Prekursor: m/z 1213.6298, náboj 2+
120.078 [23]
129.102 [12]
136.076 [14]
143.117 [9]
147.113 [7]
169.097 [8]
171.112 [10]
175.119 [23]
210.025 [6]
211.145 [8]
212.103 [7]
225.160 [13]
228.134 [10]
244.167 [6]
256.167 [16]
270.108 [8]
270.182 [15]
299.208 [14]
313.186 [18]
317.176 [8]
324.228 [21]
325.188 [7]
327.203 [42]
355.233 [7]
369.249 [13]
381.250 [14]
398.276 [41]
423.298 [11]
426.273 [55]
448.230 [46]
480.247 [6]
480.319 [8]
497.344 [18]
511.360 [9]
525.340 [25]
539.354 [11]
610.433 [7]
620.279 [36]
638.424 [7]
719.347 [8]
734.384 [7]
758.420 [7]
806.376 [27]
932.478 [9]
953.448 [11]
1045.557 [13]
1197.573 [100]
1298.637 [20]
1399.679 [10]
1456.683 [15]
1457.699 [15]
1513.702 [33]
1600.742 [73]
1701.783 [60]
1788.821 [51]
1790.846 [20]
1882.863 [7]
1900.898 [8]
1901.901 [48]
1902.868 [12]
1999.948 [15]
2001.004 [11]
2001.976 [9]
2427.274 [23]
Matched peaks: Imm-F 120.078; a2 143.117; b2 171.112; y1 175.119; int VGV 256.167; b3 270.182; a4 299.208; b4 327.203; int VGVV 355.233; int LVGV 369.249; a5 398.276; b5 426.273; y3 448.230; a6 497.344; b6 525.340; a7 610.433; y5 620.279; b7 638.424; y6 719.347; y7 806.376; y8 953.448; y10 1197.573; y12 1399.679; y13 1456.683; y13 isotope 1457.699; y14 1513.702; y15 1600.742; y16 1701.783; y17 1788.821; y18 1901.901
Candidate sequences:
  GLVGVVLSTSGGTTPFFSVGDSWR 99%
Error: +7.1 ppm | Cleavages seen: 18 of 23 | Source protein: Uncharacterized protein (MELA_02082, A0A564ZLG0) | Location: 445-468 | Precursor neutral mass: 2425.245 Da | Order taken from the database: G1-L2, P15-F16, G20-D21, S22-W23

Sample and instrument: Derived from Candidatus Methylomirabilis lanthanidiphila. The study asks what gives Methylomirabilis lanthanidiphila its polygonal cell shape and identifies its surface layer (S-layer) protein. S-layer patches were enriched from an anaerobic methane-oxidizing bioreactor enrichment culture by SDS boiling and ultracentrifugation, then digested in solution and analysed by shotgun proteomics, including a check for glycosylation. Sample conditions: material: enriched S-layer patches from bioreactor enrichment culture; medium: nitrite mineral medium with methane; extract: S-layer enrichment (SDS boiling, ultracentrifugation). Proteins were cut into peptides with trypsin. The spectra were recorded on Q Exactive.